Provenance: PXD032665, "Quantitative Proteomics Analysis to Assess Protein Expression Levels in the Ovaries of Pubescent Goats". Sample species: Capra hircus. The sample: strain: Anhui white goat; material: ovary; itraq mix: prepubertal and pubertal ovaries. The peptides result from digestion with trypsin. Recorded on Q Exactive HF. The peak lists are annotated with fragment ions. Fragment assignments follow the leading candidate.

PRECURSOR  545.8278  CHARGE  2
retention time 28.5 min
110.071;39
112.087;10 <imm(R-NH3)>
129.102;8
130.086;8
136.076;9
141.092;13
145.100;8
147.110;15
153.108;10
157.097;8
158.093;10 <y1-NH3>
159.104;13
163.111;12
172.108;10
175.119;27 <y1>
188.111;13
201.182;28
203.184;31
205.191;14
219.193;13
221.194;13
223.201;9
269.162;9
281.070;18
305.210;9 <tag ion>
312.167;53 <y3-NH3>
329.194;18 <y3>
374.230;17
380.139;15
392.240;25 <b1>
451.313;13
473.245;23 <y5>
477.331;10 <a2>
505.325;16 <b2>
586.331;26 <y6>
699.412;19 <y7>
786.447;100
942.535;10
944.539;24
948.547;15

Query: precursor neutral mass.
1089.641 Da, where the mass equals 2 times (m/z − 1.00728).

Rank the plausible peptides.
{"(itraq8)-SIIGSPGR": "99%"}

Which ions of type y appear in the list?
y1, y3, y5, y6 and y7.

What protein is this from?
Nuclear receptor corepressor 2 (NCOR2, A0A452E1G4), residues 1482 to 1489; the same sequence is also encoded elsewhere (other genes: 2).